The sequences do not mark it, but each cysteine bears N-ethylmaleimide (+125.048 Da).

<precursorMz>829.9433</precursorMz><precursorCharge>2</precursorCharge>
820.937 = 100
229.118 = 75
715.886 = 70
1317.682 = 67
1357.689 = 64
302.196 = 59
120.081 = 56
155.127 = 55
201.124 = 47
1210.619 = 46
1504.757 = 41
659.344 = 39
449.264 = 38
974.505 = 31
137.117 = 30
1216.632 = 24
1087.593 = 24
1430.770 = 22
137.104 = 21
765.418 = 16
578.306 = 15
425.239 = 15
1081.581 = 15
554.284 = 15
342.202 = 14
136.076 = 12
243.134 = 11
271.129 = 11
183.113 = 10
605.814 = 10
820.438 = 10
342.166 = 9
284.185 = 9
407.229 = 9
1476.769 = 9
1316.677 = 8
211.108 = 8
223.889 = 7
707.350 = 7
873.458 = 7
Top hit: EVITEITR[Label:13C(6)15N(4)]EEFFK[Label:13C(6)15N(2)], 0.99
Modified residues: a heavy SILAC label on R8 and a heavy SILAC label on K13
Molecular formula: C63[13C]12H117N11[15N]6O24
Precursor error: +2.3 ppm
Bonds covered: 12 of 12
Neutral mass: 1657.872 Da
Order not shown by the fragments: none
What each peak is: prec-H2O++ 820.937; b2 229.118; y11++ 715.886; y10 1317.682; b11 1357.689; y2 302.196; imm(F) 120.081; y1 155.127; a2 201.124; b10 1210.619; b12 1504.757; y10++ 659.344; y3 449.264; y7 974.505; y1-H2O 137.117; y9 1216.632; y8 1087.593; y11 1430.770; y12++ 765.418; y4 578.306; b4-H2O 425.239; b9 1081.581; b5-H2O 554.284; b3 342.202; int EI 243.134; b10++ 605.814; y2-H2O 284.185; a12 1476.769; b2-H2O 211.108; y5 707.350; y6 873.458

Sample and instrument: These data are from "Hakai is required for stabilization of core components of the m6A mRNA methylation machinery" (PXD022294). Sample species: Drosophila melanogaster. Experimental condition: strain: S2R+; material: cells; silac mix: Hakai knockdown (heavy) vs lacZ control knockdown (light), forward. Enzymatic digestion was performed using trypsin. Instrument: Q Exactive Plus; fragmentation: HCD.